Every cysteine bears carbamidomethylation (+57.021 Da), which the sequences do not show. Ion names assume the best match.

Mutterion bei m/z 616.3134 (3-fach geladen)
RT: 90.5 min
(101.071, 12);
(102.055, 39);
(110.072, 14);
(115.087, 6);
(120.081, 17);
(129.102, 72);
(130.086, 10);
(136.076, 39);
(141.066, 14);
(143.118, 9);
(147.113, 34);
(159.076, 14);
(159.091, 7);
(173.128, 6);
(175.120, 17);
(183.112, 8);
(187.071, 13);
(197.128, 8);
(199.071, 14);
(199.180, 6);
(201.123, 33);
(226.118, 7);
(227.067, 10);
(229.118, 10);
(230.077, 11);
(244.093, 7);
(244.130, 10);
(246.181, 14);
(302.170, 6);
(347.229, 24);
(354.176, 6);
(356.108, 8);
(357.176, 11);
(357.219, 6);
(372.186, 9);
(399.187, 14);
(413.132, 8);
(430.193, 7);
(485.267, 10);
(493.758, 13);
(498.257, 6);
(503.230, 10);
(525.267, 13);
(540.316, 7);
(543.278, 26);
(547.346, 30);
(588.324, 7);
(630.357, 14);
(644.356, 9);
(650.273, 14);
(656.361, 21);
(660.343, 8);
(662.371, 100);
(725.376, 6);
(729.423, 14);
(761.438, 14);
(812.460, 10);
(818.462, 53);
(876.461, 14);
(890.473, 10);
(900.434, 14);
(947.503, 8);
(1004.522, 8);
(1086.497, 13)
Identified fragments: 147.113: y1 | 246.181: y2 | 347.229: y3 | 547.346: y5 | 662.371: y6 | 761.438: y7 | 818.462: y8 | 947.503: y9 | 187.071: b2 | 430.193: b4 | 543.278: b5 | 656.361: b6 | 900.434: b8 | 1086.497: b10 | 129.102: y1-H2O | 130.086: y1-NH3 | 644.356: y6-H2O | 525.267: b5-H2O | 159.076: a2 | 173.128: int(SL-CO) | 183.112: int(SL-H2O) | 201.123: int(SL) | 229.118: int(IS(+27.99)) | 244.130: int(DK) | 302.170: int(SLT) | 102.055: immonium E
Best candidate: ADDKLIS(+27.99)EEGVDSLTVK
Assignment confidence: 80%
Measured neutral mass: 1845.918 Da

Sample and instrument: Origin (species): Mus musculus. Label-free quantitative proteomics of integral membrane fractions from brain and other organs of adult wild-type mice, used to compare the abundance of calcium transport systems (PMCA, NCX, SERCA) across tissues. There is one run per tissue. Experimental condition: genotype: wild type; material: heart; extract: integral membrane fraction (carbonate-extracted); time: adult. Enzyme: trypsin.